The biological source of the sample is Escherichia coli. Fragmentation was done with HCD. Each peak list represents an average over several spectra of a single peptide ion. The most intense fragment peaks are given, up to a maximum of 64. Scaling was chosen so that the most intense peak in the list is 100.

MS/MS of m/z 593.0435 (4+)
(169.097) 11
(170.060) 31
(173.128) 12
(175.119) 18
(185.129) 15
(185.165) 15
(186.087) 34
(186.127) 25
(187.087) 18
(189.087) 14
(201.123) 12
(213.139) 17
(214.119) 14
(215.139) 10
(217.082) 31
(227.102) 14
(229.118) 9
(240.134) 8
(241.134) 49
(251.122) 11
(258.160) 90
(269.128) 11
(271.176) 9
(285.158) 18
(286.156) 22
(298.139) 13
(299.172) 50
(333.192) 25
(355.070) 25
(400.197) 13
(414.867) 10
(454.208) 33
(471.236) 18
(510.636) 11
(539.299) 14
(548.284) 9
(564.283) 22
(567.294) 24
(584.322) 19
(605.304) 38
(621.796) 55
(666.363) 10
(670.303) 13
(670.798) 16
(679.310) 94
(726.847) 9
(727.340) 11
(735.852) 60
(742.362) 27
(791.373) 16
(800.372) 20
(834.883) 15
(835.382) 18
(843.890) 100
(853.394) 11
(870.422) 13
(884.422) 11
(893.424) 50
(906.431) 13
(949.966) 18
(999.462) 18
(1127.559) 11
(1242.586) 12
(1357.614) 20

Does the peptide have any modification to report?
Yes: deamidation on N10.

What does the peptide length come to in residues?
Peptide length = 20 residues.

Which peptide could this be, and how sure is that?
WVNALVSELN(+0.98)DKEQHGSQWK (confidence 99%)

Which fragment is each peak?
[(333.192, "y2"), (548.284, "y4"), (605.304, "y5"), (742.362, "y6"), (870.422, "y7"), (999.462, "y8"), (564.283, "y9++"), (621.796, "y10++"), (414.867, "y10+++"), (1357.614, "y11"), (679.310, "y11++"), (735.852, "y12++"), (800.372, "y13++"), (843.890, "y14++"), (893.424, "y15++"), (949.966, "y16++"), (286.156, "b2"), (400.197, "b3"), (471.236, "b4"), (584.322, "b5"), (853.394, "y7-NH3"), (670.303, "y11-H2O++"), (670.798, "y11-NH3++"), (726.847, "y12-H2O++"), (727.340, "y12-NH3++"), (791.373, "y13-H2O++"), (834.883, "y14-H2O++"), (835.382, "y14-NH3++"), (884.422, "y15-H2O++"), (454.208, "b4-NH3"), (567.294, "b5-NH3"), (666.363, "b6-NH3"), (258.160, "a2"), (185.129, "internal AL"), (186.087, "internal NA"), (186.127, "internal VN-CO"), (189.087, "internal SE-CO"), (201.123, "internal LN(+0.98)-CO"), (214.119, "internal VN"), (217.082, "internal SE"), (229.118, "internal LN(+0.98)"), (285.158, "internal VNA"), (299.172, "internal NAL")]

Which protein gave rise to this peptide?
DNA gyrase subunit B (gyrB, P0AES6), residues 629 to 648.

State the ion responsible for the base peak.
The ion y14++ gives the peak at m/z 843.890; it corresponds to the last 14 residues (SELNDKEQHGSQWK), charge 2+.

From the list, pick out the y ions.
y2, y4, y5, y6, y7, y8, y9, y10, y11, y12, y13, y14, y15 and y16.

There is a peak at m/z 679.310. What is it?
mz=679.310; ion=y11++; description=the last 11 residues (NDKEQHGSQWK), charge 2+